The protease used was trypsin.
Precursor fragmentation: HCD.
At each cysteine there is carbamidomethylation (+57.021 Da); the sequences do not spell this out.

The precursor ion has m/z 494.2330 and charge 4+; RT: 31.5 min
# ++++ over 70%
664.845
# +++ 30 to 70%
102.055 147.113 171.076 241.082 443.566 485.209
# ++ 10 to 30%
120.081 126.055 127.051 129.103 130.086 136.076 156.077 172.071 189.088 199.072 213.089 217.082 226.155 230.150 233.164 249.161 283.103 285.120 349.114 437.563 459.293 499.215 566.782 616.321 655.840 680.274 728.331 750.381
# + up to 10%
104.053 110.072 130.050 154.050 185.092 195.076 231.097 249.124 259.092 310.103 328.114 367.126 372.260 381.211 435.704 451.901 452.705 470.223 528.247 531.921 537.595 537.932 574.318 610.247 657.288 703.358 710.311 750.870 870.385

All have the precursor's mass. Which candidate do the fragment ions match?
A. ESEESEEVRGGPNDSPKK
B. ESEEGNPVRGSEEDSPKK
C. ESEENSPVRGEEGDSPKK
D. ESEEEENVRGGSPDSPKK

B

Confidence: 99%
Assignments:
y1	147.113
y3	372.260
y4	459.293
y4 2+	230.150
y5	574.318
y6	703.358
y10 2+	566.782
y11 2+	616.321
y12 2+	664.845
y12 3+	443.566
y14 2+	750.381
b2	217.082
b10 2+	528.247
y1-H2O	129.103
y1-NH3	130.086
y12-H2O 2+	655.840
b2-H2O	199.072
b3-H2O	328.114
a1	102.055
a2	189.088
int. GN	172.071
int. SP	185.092
int. PK	226.155
int. EE-CO	231.097
int. EE-H2O	241.082
int. EE	259.092